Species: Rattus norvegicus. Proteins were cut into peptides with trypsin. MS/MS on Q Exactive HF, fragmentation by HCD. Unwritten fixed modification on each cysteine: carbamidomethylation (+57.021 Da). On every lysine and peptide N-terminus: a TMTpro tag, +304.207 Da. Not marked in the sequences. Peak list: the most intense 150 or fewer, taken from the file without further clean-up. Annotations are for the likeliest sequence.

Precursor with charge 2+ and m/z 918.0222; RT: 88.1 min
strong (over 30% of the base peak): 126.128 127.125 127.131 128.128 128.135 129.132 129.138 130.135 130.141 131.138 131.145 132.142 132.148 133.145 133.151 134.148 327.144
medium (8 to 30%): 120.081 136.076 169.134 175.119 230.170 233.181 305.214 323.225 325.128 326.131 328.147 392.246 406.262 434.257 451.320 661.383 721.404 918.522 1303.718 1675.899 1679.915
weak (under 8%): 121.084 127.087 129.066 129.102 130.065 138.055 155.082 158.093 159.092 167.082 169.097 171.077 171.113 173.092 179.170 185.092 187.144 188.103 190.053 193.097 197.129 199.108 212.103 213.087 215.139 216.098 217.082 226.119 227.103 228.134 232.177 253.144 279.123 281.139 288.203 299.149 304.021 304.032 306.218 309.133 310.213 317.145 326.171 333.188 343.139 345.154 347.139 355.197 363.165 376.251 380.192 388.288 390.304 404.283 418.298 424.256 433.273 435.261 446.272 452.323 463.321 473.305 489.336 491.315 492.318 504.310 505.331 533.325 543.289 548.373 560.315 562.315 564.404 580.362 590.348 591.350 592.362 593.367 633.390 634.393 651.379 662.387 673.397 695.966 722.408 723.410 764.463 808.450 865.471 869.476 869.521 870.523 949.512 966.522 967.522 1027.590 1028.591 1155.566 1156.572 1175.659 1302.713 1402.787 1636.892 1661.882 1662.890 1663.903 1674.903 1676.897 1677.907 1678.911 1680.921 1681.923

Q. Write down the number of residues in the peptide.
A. The peptide is 15 residues long.

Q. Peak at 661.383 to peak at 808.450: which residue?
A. The gap equals 147.067 and corresponds to phenylalanine (F), which has a residue mass of 147.068.

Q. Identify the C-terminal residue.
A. Arginine, symbol R.

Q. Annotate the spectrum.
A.
* 175.12 = y1
* 333.19 = y3
* 446.27 = y4
* 560.32 = y5
* 673.40 = y6
* 869.52 = y8
* 1027.59 = y10
* 1302.71 = y13
* 434.26 = b1
* 533.33 = b2
* 590.35 = b3
* 661.38 = b4
* 808.45 = b5
* 865.47 = b6
* 966.52 = b7
* 158.09 = y1-NH3
* 543.29 = y5-NH3
* 406.26 = a1
* 505.33 = a2
* 633.39 = a4
* 228.13 = internal VGA
* 310.21 = internal PVI
* 355.20 = internal GTPV
* 424.26 = internal PVIN
* 120.08 = immonium F
* 305.21 = whole tag
* 126.13 = reporter
* 127.13 = reporter
* 127.13 = reporter
* 128.13 = reporter
* 128.14 = reporter
* 129.13 = reporter
* 129.14 = reporter
* 130.14 = reporter
* 130.14 = reporter
* 131.14 = reporter
* 131.15 = reporter
* 132.14 = reporter
* 132.15 = reporter
* 133.15 = reporter
* 133.15 = reporter
* 134.15 = reporter
* 121.08 = immonium F 13C
* 306.22 = whole tag 13C
* 435.26 = b1 13C
* 591.35 = b3 13C
* 634.39 = a4 13C
* 662.39 = b4 13C
* 870.52 = y8 13C
* 967.52 = b7 13C

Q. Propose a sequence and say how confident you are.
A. EVGAFGTPVINLGTR - 0.99

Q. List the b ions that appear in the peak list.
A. b1, b2, b3, b4, b5, b6 and b7.